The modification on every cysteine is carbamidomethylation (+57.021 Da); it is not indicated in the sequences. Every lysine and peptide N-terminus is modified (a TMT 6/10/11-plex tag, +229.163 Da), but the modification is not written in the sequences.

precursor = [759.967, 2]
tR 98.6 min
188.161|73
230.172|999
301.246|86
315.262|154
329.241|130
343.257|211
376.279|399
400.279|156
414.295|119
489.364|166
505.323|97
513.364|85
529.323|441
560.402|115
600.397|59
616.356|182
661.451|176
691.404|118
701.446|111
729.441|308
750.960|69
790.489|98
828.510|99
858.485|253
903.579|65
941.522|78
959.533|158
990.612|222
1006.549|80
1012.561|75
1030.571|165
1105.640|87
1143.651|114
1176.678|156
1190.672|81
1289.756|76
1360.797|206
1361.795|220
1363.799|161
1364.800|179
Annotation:
- y1+, 376.279
- y2+, 489.364
- y3+, 560.402
- y4+, 661.451
- y5+, 790.489
- y6+, 903.579
- y7+, 990.612
- y8+, 1105.640
- y9+, 1176.678
- b1+, 343.257
- b2+, 414.295
- b3+, 529.323
- b4+, 616.356
- b5+, 729.441
- b6+, 858.485
- b7+, 959.533
- b8+, 1030.571
- b9+, 1143.651
- b7-H2O+, 941.522
- b8-H2O+, 1012.561
- a1+, 315.262
- a5+, 701.446
- precursor-H2O++, 750.960
- intact tag, 230.172
Ranking:
- LADSLETALK (firm)
Elemental formula: C62[13C]8H121N13[15N]2O21 | Theoretical neutral mass: 1517.9071 Da | Intensity explained: 72% | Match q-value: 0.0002 | Source protein: UvrABC system protein A (uvrA, B8FYX7) | Species: Desulfitobacterium hafniense | Order not fixed by the main ion series: none

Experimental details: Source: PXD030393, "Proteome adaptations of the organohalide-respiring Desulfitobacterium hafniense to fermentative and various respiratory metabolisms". The sample was prepared from Desulfitobacterium hafniense DCB-2. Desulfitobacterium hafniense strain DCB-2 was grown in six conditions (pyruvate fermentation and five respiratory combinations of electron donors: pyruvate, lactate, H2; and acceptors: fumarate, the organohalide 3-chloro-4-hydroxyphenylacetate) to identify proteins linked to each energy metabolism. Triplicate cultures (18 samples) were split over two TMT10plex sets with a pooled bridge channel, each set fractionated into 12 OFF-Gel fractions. Sample details: strain: DCB-2; material: cells; extract: OFF-Gel peptide fraction; fraction: 02. The proteins were cleaved with trypsin. Instrument used: Orbitrap Fusion Lumos. Fragmentation used: HCD.